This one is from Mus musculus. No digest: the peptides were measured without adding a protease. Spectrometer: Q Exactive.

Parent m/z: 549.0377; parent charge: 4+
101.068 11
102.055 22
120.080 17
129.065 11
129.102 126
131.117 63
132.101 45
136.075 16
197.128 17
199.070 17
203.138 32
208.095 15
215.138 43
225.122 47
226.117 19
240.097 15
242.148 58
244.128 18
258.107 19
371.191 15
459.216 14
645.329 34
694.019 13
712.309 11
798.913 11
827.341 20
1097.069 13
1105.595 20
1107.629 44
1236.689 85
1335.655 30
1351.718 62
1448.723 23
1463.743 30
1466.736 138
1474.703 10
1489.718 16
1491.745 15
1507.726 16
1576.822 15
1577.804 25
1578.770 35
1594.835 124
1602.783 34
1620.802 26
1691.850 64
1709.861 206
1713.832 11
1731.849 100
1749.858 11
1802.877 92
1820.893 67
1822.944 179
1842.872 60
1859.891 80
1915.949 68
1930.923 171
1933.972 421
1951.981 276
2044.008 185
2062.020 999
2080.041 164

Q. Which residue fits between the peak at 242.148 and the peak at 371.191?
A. A difference of 129.043 is observed; it matches glutamate (E), residue mass 129.043.

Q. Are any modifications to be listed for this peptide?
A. No, none.

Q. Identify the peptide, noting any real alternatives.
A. IQELDKDDESLRKYKEAL (prob. 90%)

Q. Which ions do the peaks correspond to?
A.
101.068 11 ?
102.055 22 immonium E
120.080 17 ?
129.065 11 ?
129.102 126 ?
131.117 63 ?
132.101 45 y1
136.075 16 immonium Y
197.128 17 ?
199.070 17 ?
203.138 32 y2
208.095 15 ?
215.138 43 ?
225.122 47 b2-NH3
226.117 19 ?
240.097 15 int(QE-H2O)
242.148 58 b2
244.128 18 int(DK)
258.107 19 int(QE)
371.191 15 b3
459.216 14 ?
645.329 34 ?
694.019 13 y17+++
712.309 11 ?
798.913 11 ?
827.341 20 ?
1097.069 13 precursor++
1105.595 20 ?
1107.629 44 ?
1236.689 85 y10
1335.655 30 ?
1351.718 62 y11
1448.723 23 y12-H2O
1463.743 30 ?
1466.736 138 y12
1474.703 10 ?
1489.718 16 ?
1491.745 15 ?
1507.726 16 ?
1576.822 15 y13-H2O
1577.804 25 y13-NH3
1578.770 35 ?
1594.835 124 y13
1602.783 34 ?
1620.802 26 ?
1691.850 64 y14-H2O
1709.861 206 y14
1713.832 11 ?
1731.849 100 ?
1749.858 11 ?
1802.877 92 ?
1820.893 67 ?
1822.944 179 y15
1842.872 60 ?
1859.891 80 ?
1915.949 68 ?
1930.923 171 ?
1933.972 421 y16-H2O
1951.981 276 y16
2044.008 185 b17-H2O
2062.020 999 b17
2080.041 164 y17

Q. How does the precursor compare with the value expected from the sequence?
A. The m/z should be 549.0404 in theory, so the error is -4.9 ppm.